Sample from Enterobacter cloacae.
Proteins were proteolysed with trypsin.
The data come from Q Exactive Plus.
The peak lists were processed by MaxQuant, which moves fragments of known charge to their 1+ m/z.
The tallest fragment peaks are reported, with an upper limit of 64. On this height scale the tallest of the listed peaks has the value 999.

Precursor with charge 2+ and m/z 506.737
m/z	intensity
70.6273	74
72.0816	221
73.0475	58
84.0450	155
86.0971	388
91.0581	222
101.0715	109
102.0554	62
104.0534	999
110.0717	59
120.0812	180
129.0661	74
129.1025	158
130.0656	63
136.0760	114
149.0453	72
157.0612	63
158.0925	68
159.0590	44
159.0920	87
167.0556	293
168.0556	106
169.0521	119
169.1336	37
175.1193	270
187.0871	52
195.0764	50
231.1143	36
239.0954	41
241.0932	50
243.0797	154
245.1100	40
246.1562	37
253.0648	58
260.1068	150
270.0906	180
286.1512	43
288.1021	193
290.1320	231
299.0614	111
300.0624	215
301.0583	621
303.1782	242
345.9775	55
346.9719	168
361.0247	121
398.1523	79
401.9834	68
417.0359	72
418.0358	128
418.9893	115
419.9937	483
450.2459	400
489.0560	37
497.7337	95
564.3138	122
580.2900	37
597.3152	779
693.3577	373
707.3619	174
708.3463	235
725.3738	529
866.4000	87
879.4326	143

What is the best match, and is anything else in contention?
(fo)-QMQFFGAR
Estimated probability: 85%
Close rivals: another sequence or form (confidence 15%)

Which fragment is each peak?
175.1193 (y(1)) | 246.1562 (y(2)) | 303.1782 (y(3)) | 450.2459 (y(4)) | 597.3152 (y(5)) | 725.3738 (y(6)) | 157.0612 (b(1)) | 288.1021 (b(2)) | 158.0925 (y(1)-NH3) | 286.1512 (y(3)-NH3) | 580.2900 (y(5)-NH3) | 708.3463 (y(6)-NH3) | 270.0906 (b(2)-H2O) | 398.1523 (b(3)-H2O) | 129.0661 (a(1)) | 260.1068 (a(2)) | 497.7337 (parent-H2O++) | 84.0450 (immonium Q-NH3) | 101.0715 (immonium Q) | 104.0534 (immonium M) | 120.0812 (immonium F)

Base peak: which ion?
The peak at m/z 104.0534 is assigned to immonium M, which represents the immonium ion of methionine.

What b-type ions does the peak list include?
b1 and b2.

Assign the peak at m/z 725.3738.
Identity of m/z 725.3738: y(6) - the last 6 residues (QFFGAR), charge 1+.